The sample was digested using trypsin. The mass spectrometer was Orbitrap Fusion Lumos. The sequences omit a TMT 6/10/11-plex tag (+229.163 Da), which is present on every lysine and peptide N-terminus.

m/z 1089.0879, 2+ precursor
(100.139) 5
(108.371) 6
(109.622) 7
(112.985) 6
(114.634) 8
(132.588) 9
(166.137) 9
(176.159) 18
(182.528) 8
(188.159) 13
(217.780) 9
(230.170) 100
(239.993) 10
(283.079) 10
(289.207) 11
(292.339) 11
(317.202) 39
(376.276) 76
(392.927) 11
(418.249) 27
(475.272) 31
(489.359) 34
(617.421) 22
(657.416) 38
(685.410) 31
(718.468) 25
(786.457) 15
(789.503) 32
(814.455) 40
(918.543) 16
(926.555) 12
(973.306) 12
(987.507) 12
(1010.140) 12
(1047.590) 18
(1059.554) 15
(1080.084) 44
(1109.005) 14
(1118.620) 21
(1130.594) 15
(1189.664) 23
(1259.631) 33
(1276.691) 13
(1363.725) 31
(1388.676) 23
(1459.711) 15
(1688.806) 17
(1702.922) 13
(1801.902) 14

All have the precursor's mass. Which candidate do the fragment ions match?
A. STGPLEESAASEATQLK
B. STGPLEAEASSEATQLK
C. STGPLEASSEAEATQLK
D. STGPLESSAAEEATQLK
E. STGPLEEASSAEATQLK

STGPLESSAAEEATQLK, choice D.

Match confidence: 99%
Fragment annotation: tag ion = 230.17; y1 = 376.28; precursor-H2O++ = 1080.08; b6 = 814.46; b1 = 317.20; a5 = 657.42; y2 = 489.36; b11 = 1259.63; y5 = 789.50; b3 = 475.27; b5 = 685.41; y11 = 1363.73; b2 = 418.25; y4 = 718.47; y9 = 1189.66; b12 = 1388.68; y3 = 617.42; y8 = 1118.62; y7 = 1047.59; b15 = 1688.81; y6 = 918.54; a6 = 786.46; b13 = 1459.71; b9 = 1059.55; b10 = 1130.59; b16 = 1801.90; y14 = 1702.92; y10 = 1276.69; a1 = 289.21